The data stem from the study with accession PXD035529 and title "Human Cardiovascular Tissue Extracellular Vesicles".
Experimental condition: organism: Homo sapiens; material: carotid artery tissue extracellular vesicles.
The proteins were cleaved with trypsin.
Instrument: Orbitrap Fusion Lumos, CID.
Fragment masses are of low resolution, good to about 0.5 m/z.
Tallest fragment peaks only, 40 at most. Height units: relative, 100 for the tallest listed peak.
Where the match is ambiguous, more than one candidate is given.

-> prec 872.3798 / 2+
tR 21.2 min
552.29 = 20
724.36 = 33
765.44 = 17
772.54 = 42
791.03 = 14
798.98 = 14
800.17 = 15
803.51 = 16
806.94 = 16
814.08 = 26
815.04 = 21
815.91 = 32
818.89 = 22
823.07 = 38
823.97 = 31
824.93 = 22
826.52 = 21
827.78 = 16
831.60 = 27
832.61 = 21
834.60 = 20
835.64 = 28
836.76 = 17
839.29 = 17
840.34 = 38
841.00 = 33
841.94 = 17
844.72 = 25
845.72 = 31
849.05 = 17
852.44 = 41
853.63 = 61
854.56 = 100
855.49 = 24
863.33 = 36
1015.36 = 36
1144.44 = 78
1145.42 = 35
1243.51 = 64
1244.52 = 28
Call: ISGGSVVEM[Dioxidation]QGDEM[Oxidation]TR, probability 0.90
Mods: dioxidation on M9 and oxidation on M14
Protein: Isocitrate dehydrogenase [NADP] cytoplasmic (IDH1, O75874)
Location: 5-20
Neutral mass: 1742.745 Da
Residues whose order the peaks leave open: G3-V6, G11-D12, E13-R16
Ions assigned: [(552.29, "y(4)"), (724.36, "y(6)"), (772.54, "y(14)(2+)"), (815.91, "y(15)(2+)"), (852.44, "y(7)"), (863.33, "precursor-18(2+)"), (1015.36, "y(8)"), (1144.44, "y(9)"), (1145.42, "y(9) iso1"), (1243.51, "y(10)"), (1244.52, "y(10) iso1")]